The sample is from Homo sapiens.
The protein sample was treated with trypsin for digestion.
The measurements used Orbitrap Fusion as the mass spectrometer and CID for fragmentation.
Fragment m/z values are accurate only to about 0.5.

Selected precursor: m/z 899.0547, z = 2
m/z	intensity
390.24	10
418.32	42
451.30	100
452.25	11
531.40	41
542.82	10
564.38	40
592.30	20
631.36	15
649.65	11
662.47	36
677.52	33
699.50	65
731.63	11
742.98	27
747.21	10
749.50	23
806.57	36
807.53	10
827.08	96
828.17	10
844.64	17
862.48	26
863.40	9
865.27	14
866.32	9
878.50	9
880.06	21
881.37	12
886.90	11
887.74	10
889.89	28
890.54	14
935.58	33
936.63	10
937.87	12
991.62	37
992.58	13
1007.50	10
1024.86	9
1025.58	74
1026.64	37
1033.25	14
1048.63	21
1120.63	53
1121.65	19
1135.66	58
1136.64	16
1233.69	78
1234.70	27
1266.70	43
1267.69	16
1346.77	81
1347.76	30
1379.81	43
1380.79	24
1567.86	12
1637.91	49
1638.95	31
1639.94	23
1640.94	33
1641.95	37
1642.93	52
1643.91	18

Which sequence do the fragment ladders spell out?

The precursor m/z of 899.0547 at charge 2+ translates to a neutral mass of 1796.095 Da.

y series, read from the C-terminus, beginning at water plus a proton (19.018):
y1 451.30: +432.28 = K(+304.21)
y2 564.38: +113.08 = L/I
y3 677.52: +113.14 = L/I
y4 806.57: +129.05 = E
y5 935.58: +129.01 = E
y6 1048.63: +113.05 = L/I
y7 1135.66: +87.03 = S
y8 1266.70: +131.04 = M
y9 1379.81: +113.11 = L/I
From the last y ion up to MH+: 417.29 = L/I with the terminal +304.21

b series | from N-terminus | start H+ (1.007):
b1 418.32: +417.31 = L/I with the terminal +304.21
b2 531.40: +113.08 = L/I
b3 662.47: +131.07 = M
b4 749.50: +87.03 = S
b5 862.48: +112.98 = L/I
b6 991.62: +129.14 = E
b7 1120.63: +129.01 = E
b8 1233.69: +113.06 = L/I
b9 1346.77: +113.08 = L/I
Last b ion to whole peptide (MH+, less water): 432.32 = K(+304.21)

The assignment is [TMTpro]-LLMSLEELIK[TMTpro], and calculation gives its mass as 1796.098 Da. These steps cannot tell L from I.

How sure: 99%
Labelled peaks: 451.30 = y1, 564.38 = y2, 677.52 = y3, 806.57 = y4, 935.58 = y5, 1048.63 = y6, 1135.66 = y7, 1266.70 = y8, 1379.81 = y9, 418.32 = b1, 531.40 = b2, 662.47 = b3, 749.50 = b4, 862.48 = b5, 991.62 = b6, 1120.63 = b7, 1233.69 = b8, 1346.77 = b9, 390.24 = a1, 889.89 = precursor-18(2+), 452.25 = y1 M+1, 807.53 = y4 M+1, 863.40 = b5 M+1, 936.63 = y5 M+1, 992.58 = b6 M+1, 1121.65 = b7 M+1, 1136.64 = y7 M+1, 1234.70 = b8 M+1, 1267.69 = y8 M+1, 1347.76 = b9 M+1, 1380.79 = y9 M+1